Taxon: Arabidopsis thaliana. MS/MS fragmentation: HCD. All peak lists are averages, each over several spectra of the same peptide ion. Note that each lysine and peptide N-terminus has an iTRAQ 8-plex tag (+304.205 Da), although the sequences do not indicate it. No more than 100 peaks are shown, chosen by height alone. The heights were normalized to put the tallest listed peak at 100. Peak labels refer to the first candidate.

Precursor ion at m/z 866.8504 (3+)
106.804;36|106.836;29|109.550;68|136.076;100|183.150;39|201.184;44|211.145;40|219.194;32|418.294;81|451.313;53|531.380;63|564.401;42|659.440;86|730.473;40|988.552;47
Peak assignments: 136.076 (Imm-Y), 183.150 (internal PL-CO), 211.145 (internal PL), 418.294 (b1), 451.313 (y1), 531.380 (b2), 564.401 (y2), 659.440 (b3), 730.473 (b4), 988.552 (b6)
Best hit: ILQAEEAAYGLTFPLLLK
Confidence: highly likely, 90%
Mods: only the fixed ones | Intensity explained: 74% | Species: Arabidopsis thaliana | Residues whose order the peaks leave open: A7-L16